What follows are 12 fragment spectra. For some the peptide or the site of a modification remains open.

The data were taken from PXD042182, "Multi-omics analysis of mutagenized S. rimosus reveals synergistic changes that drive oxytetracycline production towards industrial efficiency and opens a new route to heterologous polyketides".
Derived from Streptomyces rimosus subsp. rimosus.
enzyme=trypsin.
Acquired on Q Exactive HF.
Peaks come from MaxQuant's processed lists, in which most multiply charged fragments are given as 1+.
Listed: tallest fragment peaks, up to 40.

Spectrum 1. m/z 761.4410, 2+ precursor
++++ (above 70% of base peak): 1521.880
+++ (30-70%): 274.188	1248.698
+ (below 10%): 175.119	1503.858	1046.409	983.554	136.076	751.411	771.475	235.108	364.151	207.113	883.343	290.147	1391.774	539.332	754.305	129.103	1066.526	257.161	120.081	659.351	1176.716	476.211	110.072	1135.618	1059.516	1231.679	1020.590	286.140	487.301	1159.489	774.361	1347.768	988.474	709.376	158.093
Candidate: IPATRPDVAVLDVR
Chance of being right: 0.90
Precursor neutral mass: 1520.867 Da
Residues whose order the peaks leave open: I1-R5, P6-D7, V8-V10, L11-D12
Interpreted peaks: precursor+ at 1521.88, y2+ at 274.19, b12+ at 1248.70, y1+ at 175.12, y9+ at 983.55, b7+ at 751.41, y7+ at 771.48, y13-NH3+ at 1391.77, b5+ at 539.33, y2-NH3+ at 257.16, b12-NH3+ at 1231.68, b10+ at 1020.59, int DVA at 286.14, b13+ at 1347.77, y1-NH3+ at 158.09

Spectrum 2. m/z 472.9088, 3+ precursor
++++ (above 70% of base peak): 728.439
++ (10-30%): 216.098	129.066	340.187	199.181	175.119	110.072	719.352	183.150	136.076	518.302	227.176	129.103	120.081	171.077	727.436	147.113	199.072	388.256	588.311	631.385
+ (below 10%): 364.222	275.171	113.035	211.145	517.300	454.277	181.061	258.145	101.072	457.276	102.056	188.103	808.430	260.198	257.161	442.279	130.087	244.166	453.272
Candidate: QGVPTYEANPAAAK
Chance of being right: 0.60
Competing matches: TAADNTAAQQVAQK (confidence 0.10)
Another sequence also explains some of the peaks.
Precursor neutral mass: 1415.705 Da
Interpreted peaks for the leading candidate: immonium Y at 136.08, y1-H2O+ at 129.10, y1+ at 147.11, a1+ at 101.07, y5+ at 457.28, immonium E at 102.06, a3+ at 257.16, y1-NH3+ at 130.09

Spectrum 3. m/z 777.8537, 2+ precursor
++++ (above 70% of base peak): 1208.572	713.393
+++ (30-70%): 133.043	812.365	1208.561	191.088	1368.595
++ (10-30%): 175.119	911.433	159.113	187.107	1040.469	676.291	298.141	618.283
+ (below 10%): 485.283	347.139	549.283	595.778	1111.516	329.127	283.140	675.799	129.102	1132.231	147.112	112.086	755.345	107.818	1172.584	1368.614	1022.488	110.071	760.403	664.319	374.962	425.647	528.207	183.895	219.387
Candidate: SVC[+57.0215]PAEVGHAEQDR
Chance of being right: 0.99
Precursor neutral mass: 1553.693 Da
Residues whose order the peaks leave open: S1-V2, A10-D13
Interpreted peaks: immonium C(cam) at 133.04, y7+ at 812.37, y11+ at 1208.56, y12+ at 1368.60, y1+ at 175.12, y8+ at 911.43, a2+ at 159.11, b2+ at 187.11, y9+ at 1040.47, y12-NH3++ at 676.29, int PAE at 298.14, y5+ at 618.28, b3+ at 347.14, y11-H2O++ at 595.78, y10+ at 1111.52, b3-H2O+ at 329.13, y12-H2O++ at 675.80, immonium R-NH3 at 112.09, y6+ at 755.35, immonium H at 110.07

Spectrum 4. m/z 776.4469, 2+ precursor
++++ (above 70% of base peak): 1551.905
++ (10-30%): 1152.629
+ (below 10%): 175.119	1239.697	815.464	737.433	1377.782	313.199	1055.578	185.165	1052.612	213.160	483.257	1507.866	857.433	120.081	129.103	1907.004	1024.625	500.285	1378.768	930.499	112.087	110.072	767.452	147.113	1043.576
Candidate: GVRPVIDTTLPLDR
Chance of being right: 0.90
Precursor neutral mass: 1550.879 Da
Residues whose order the peaks leave open: G1-R3, P4-V5, T8-L10, P11-D13
Interpreted peaks: y1+ at 175.12, y11+ at 1239.70, y7+ at 815.46, b7+ at 737.43, b13+ at 1377.78, b3+ at 313.20, b10+ at 1052.61, y4-NH3+ at 483.26, a2+ at 129.10, y4+ at 500.29, y12-NH3+ at 1378.77, y8+ at 930.50, immonium R-NH3 at 112.09, y9+ at 1043.58

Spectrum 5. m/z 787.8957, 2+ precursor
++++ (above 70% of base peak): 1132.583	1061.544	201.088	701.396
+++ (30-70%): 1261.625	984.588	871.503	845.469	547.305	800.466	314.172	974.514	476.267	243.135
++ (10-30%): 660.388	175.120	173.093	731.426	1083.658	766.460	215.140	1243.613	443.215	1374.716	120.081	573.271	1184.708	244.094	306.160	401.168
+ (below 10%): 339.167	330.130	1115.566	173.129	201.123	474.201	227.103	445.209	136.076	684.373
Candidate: AEIEASENALAGLMR
Chance of being right: 0.99
Precursor neutral mass: 1573.777 Da
Residues whose order the peaks leave open: A1-E2, G12-L13
Interpreted peaks: y11+ at 1132.58, y10+ at 1061.54, b2+ at 201.09, y12+ at 1261.63, y8+ at 845.47, y5+ at 547.31, b3+ at 314.17, y9+ at 974.51, y4+ at 476.27, int EI at 243.14, y6+ at 660.39, y1+ at 175.12, a2+ at 173.09, y7+ at 731.43, int EI-CO at 215.14, y12-H2O+ at 1243.61, b4+ at 443.22, y13+ at 1374.72, int EN at 244.09, y2+ at 306.16, y11-NH3+ at 1115.57

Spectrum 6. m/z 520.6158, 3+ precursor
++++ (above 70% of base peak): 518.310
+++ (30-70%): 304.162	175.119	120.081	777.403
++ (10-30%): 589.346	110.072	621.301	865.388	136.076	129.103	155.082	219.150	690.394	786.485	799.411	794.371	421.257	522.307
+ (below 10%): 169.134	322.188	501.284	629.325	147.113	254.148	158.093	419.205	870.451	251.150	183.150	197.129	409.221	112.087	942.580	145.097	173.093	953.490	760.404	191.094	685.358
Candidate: ATVHLYNATAPVFR
Chance of being right: 0.99
Precursor neutral mass: 1558.826 Da
Residues whose order the peaks leave open: A1-T2, V3-H4, Y6-N7
Interpreted peaks: y4+ at 518.31, y1+ at 175.12, immonium F at 120.08, y5+ at 589.35, immonium H at 110.07, immonium Y at 136.08, b2-H2O+ at 155.08, y6+ at 690.39, b7+ at 799.41, y3+ at 421.26, b5+ at 522.31, int PV-CO at 169.13, y2+ at 322.19, y4-NH3+ at 501.28, b3-H2O+ at 254.15, y1-NH3+ at 158.09, b8+ at 870.45, int HL at 251.15, int PV at 197.13, b4+ at 409.22, immonium R-NH3 at 112.09, a2+ at 145.10, b2+ at 173.09, b9-H2O+ at 953.49

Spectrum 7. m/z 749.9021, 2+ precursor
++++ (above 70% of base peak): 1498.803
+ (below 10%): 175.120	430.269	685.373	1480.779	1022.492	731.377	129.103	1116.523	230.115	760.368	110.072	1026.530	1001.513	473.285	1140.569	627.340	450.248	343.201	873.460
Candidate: LLRDEGAAAENLAR
Chance of being right: 0.90
Precursor neutral mass: 1497.790 Da
Residues whose order the peaks leave open: L1-R3, G6-E10, L12-A13
Interpreted peaks: precursor+ at 1498.80, y1+ at 175.12, y11+ at 1116.52, b10+ at 1026.53, y10+ at 1001.51, y4+ at 473.29, b11+ at 1140.57, b5+ at 627.34

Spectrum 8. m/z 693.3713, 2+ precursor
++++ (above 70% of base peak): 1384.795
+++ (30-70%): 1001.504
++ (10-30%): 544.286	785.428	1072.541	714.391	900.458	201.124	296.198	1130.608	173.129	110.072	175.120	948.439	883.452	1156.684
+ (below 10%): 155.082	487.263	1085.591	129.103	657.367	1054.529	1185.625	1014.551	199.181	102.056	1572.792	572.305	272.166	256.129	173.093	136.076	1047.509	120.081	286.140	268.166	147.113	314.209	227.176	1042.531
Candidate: ISLATDAGLGPSAGR
Chance of being right: 0.99
Precursor neutral mass: 1384.728 Da
Residues whose order the peaks leave open: I1-S2, P11-G14
Interpreted peaks: y11+ at 1001.50, y6+ at 544.29, y9+ at 785.43, y12+ at 1072.54, y8+ at 714.39, y10+ at 900.46, b2+ at 201.12, b3-H2O+ at 296.20, a2+ at 173.13, y1+ at 175.12, int GP at 155.08, y5+ at 487.26, y7+ at 657.37, y12-H2O+ at 1054.53, y13+ at 1185.63, int PSA at 256.13, int AT at 173.09, int LGP at 268.17, b3+ at 314.21

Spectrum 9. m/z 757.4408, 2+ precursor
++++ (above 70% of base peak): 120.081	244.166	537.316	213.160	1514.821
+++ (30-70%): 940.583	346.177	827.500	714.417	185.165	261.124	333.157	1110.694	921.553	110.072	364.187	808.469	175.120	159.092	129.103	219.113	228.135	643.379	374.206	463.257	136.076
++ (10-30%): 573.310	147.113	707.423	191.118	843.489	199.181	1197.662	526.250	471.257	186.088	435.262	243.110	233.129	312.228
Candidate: FANAGLLIAQSALPK
Chance of being right: 0.99
Precursor neutral mass: 1512.867 Da
Residues whose order the peaks leave open: F1-A2, G5-L6, Q10-L13
Interpreted peaks: immonium F at 120.08, y2+ at 244.17, y9+ at 940.58, y8+ at 827.50, y7+ at 714.42, b3+ at 333.16, y11+ at 1110.69, y1-H2O+ at 129.10, b2+ at 219.11, y6+ at 643.38, y1+ at 147.11, a2+ at 191.12, int NAG at 243.11

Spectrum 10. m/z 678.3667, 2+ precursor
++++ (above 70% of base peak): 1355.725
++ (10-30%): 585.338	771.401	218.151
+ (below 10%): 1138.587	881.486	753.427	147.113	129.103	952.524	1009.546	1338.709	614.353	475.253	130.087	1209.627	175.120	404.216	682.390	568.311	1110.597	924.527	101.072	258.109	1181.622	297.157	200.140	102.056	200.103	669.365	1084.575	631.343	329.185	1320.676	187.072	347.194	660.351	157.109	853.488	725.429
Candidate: RVLTDPAQAGEAK
Chance of being right: 0.99
Precursor neutral mass: 1354.719 Da
Residues whose order the peaks leave open: R1-D5
Interpreted peaks: precursor+ at 1355.73, b5+ at 585.34, y8+ at 771.40, y2+ at 218.15, b11+ at 1138.59, b8+ at 881.49, b7+ at 753.43, y1+ at 147.11, y1-H2O+ at 129.10, b9+ at 952.52, b10+ at 1009.55, y5+ at 475.25, y1-NH3+ at 130.09, b12+ at 1209.63, y4+ at 404.22, b6+ at 682.39, b5-NH3+ at 568.31, a11+ at 1110.60, a9+ at 924.53, immonium Q at 101.07, int AGE at 258.11, y12-H2O+ at 1181.62, int PAQ at 297.16, y2-H2O+ at 200.14, immonium E at 102.06, int AQ at 200.10, precursor-H2O++ at 669.37, y3-H2O+ at 329.19, int GE at 187.07, y3+ at 347.19, a8+ at 853.49, a7+ at 725.43

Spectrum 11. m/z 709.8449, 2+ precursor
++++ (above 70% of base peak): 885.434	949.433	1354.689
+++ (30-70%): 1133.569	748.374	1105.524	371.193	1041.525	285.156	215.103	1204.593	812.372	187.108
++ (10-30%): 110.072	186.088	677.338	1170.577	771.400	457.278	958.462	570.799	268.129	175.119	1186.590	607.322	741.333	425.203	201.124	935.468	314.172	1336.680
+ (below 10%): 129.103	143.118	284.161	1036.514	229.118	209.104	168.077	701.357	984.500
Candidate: DVVGVHAM[+15.9949]GSGFAR
Chance of being right: 0.99
Precursor neutral mass: 1417.675 Da
Residues whose order the peaks leave open: D1-V2, M8-A13
Interpreted peaks: y9-CH4SO+ at 885.43, y9+ at 949.43, y8-CH4SO+ at 748.37, y11+ at 1105.52, b4+ at 371.19, y11-CH4SO+ at 1041.53, b2+ at 215.10, y12+ at 1204.59, y8+ at 812.37, a2+ at 187.11, immonium H at 110.07, y7-CH4SO+ at 677.34, y1+ at 175.12, y12-H2O+ at 1186.59, b6+ at 607.32, y7+ at 741.33, b3+ at 314.17, y10-CH4SO+ at 984.50

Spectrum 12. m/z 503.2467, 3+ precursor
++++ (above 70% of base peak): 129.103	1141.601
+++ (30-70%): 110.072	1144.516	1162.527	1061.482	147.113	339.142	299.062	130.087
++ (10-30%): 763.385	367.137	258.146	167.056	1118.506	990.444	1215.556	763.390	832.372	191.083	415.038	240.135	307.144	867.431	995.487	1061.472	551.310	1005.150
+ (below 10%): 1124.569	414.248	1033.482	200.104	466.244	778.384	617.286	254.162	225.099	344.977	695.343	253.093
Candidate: GGDHPRPDTGATAQK
Chance of being right: 0.99
Precursor neutral mass: 1506.718 Da
Residues whose order the peaks leave open: G1-H4, P5-D8, T9-G10
Interpreted peaks: y1-H2O+ at 129.10, y11+ at 1141.60, immonium H at 110.07, b12-H2O+ at 1144.52, b12+ at 1162.53, y1+ at 147.11, a4+ at 339.14, y1-NH3+ at 130.09, b4+ at 367.14, y2-NH3+ at 258.15, b10+ at 990.44, b13-H2O+ at 1215.56, b8+ at 832.37, b11+ at 1061.47, y11-NH3+ at 1124.57, a11+ at 1033.48, int AQ at 200.10, int PRPD at 466.24, b13++ at 617.29, int PR at 254.16, int DH-CO at 225.10, int DH at 253.09